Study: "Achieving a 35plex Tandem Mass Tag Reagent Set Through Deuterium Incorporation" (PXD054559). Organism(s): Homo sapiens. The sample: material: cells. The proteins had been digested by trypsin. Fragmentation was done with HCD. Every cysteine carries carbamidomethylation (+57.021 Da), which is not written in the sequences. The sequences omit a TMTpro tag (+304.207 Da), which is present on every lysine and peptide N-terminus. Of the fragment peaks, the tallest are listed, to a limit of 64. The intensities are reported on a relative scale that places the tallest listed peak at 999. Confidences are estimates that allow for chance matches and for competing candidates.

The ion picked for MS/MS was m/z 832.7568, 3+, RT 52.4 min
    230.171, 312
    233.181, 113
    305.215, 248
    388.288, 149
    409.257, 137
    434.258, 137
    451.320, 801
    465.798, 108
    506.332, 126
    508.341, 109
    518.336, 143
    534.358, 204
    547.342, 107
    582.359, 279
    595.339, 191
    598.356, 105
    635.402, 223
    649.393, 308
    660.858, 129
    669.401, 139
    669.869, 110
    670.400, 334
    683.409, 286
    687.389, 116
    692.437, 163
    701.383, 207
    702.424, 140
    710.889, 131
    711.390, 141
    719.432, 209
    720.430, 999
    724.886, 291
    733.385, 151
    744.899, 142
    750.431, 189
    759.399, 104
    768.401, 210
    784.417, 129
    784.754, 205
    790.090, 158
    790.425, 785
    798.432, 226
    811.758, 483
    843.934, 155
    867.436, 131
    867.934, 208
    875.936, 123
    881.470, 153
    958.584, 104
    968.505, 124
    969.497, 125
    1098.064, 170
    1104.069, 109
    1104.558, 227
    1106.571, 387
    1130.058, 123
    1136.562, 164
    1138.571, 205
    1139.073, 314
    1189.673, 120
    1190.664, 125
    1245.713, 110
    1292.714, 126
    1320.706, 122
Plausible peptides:
1. GRPMVISSGMQSM(ox)DTM(ox)K [0.50]
2. GRPMVISSGM(ox)QSM(ox)DTMK [0.50]
The peaks do not settle the modification site.
Source protein: N-acetylneuraminate-9-phosphate synthase (NANS, Q9NR45)
Neutral mass: 2495.249 Da
Peak identities under the best match:
305.22 whole tag
451.32 y1
518.34 b2
534.36 y2-CH4SO
595.34 b9++
598.36 y2
635.40 y3-CH4SO
660.86 b10++
724.89 b11++
750.43 y4-CH4SO
759.40 b12-H2O++
768.40 b12++
958.58 b6
1189.67 b9
1292.71 a10
1320.71 b10